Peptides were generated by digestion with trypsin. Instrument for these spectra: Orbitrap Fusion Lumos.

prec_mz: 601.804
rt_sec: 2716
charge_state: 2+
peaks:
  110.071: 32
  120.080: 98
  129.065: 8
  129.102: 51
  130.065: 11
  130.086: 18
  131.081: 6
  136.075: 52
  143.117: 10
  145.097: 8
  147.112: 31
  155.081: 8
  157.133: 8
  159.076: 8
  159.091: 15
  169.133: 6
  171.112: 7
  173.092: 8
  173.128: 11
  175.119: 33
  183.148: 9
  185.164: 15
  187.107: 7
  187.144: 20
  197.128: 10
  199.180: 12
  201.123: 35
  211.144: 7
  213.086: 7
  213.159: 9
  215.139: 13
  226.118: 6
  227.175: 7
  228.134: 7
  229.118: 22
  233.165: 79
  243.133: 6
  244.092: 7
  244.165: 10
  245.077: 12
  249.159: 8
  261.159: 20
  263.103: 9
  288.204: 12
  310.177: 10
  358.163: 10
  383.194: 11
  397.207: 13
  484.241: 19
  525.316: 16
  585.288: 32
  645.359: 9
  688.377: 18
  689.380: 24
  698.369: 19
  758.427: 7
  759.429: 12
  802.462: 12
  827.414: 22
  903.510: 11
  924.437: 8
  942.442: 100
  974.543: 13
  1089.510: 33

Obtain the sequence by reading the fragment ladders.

Precursor at m/z 601.804 and 2+, hence neutral mass 1201.593 Da.

Reading from the C-terminal end, the y series starts at water plus a proton (19.018):
y1 147.112: +128.094 = K
y2 310.177: +163.065 = Y
y3 397.207: +87.030 = S
y4 484.241: +87.034 = S
y5 585.288: +101.047 = T
y6 698.369: +113.081 = L/I
y7 827.414: +129.045 = E
y8 942.442: +115.028 = D
y9 1089.510: +147.068 = F
MH+ minus the last y ion: 113.09 = L/I

Peptide matched to the spectrum: LFDELTSSYK, computed mass 1201.587 Da. Telling L from I takes more than these masses.

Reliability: confident
Ions assigned: imm F (120.080), y1-H2O (129.102), y1-NH3 (130.086), imm Y (136.075), y1 (147.112), int(LT-CO) (187.144), int(LT-H2O) (197.128), int(LT) (215.139), a2 (233.165), int(EL) (243.133), int(DE) (245.077), b2 (261.159), int(FD) (263.103), y2 (310.177), int(DEL) (358.163), y3 (397.207), y4 (484.241), y5 (585.288), y6 (698.369), y7 (827.414), y8-H2O (924.437), y8 (942.442), y9 (1089.510)